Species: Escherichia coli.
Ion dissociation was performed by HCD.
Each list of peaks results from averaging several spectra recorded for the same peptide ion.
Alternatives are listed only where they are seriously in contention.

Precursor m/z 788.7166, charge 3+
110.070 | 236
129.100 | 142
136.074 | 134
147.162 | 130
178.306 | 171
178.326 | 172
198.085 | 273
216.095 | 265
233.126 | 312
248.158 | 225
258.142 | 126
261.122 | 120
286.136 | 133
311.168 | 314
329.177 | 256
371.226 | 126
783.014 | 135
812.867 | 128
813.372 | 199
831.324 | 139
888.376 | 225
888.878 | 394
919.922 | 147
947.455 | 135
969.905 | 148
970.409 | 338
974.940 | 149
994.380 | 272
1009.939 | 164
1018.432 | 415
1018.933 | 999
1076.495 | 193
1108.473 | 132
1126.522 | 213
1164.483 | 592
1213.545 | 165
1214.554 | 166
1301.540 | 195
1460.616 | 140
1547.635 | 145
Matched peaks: 248.158 = y2+ +TK, 947.455 = y8+, 1076.495 = y9+ +E, 1213.545 = y10+ +H, 812.867 = y13++ +TFY, 286.136 = b3+ +LN[Deamidated]G, 129.100 = y1-H2O+, 974.940 = y16-NH3++, 258.142 = a3+, 110.070 = immonium H, 136.074 = immonium Y, 813.372 = y13++ iso1, 1214.554 = y10+ iso1
Assignment: LN[Deamidated]GLQNVTFYHENLEEDVTK [strong]
Bonds covered: 6 of 19
Source protein: 23S rRNA (uracil(1939)-C(5))-methyltransferase RlmD (rlmD, P55135)
Position in protein: 330-349
Residues the ladder does not order: L1-G3, L4-V7, T8-Y10, N13-V18, T19-K20